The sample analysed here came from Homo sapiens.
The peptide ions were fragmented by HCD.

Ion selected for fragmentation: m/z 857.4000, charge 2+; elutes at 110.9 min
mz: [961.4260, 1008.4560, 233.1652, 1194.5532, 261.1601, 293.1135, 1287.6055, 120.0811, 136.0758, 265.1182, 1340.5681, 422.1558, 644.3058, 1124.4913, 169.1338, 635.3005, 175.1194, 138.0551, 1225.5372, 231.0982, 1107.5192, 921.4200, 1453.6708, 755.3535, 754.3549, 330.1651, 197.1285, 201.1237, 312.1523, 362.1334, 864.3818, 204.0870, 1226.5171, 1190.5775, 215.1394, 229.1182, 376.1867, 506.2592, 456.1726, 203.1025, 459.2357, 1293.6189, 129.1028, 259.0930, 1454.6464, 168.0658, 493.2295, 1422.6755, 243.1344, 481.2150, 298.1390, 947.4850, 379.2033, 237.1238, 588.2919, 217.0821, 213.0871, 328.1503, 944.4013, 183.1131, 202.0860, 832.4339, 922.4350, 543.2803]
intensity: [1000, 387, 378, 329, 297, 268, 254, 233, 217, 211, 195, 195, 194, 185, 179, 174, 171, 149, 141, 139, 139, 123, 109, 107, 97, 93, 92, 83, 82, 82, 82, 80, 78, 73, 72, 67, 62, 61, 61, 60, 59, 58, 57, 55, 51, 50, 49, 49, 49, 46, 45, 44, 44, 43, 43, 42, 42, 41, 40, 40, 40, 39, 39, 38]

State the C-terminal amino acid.
R, arginine.

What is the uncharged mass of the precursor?
With 1.00728 as the proton mass, (m/z − 1.00728) × 2 = 1712.785 Da.

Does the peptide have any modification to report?
Nope.

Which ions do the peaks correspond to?
175.1194	y1 +R
506.2592	y4 +TTE
635.3005	y5 +E
864.3818	y7 +ND
961.4260	y8 +P
481.2150	y8²⁺
1124.4913	y9 +Y
1225.5372	y10 +T
1340.5681	y11 +D
261.1601	b2 +IF
944.4013	y8-NH3
832.4339	b7-H2O
233.1652	a2
201.1237	internal LD-CO
203.1025	internal TT
213.0871	internal ET-H2O
217.0821	internal DT
229.1182	internal LD
231.0982	internal ET
237.1238	internal TY-CO
265.1182	internal TY
330.1651	internal LDT
376.1867	internal FLD
456.1726	internal PNDE
493.2295	internal LDTY
120.0811	immonium F
136.0758	immonium Y

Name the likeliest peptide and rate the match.
IFLDTYPNDETTER (0.99)

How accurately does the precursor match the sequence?
Referenced to the computed m/z of 857.4019, the error is -2.3 ppm.

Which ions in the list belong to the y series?
y1, y4, y5, y7, y8, y9, y10 and y11.

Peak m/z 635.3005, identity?
m/z 635.3005 is labelled y5, which refers to the last 5 residues (ETTER), charge 1+.

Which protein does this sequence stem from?
Vesicular integral-membrane protein VIP36 (LMAN2, Q12907), residues 159 to 172.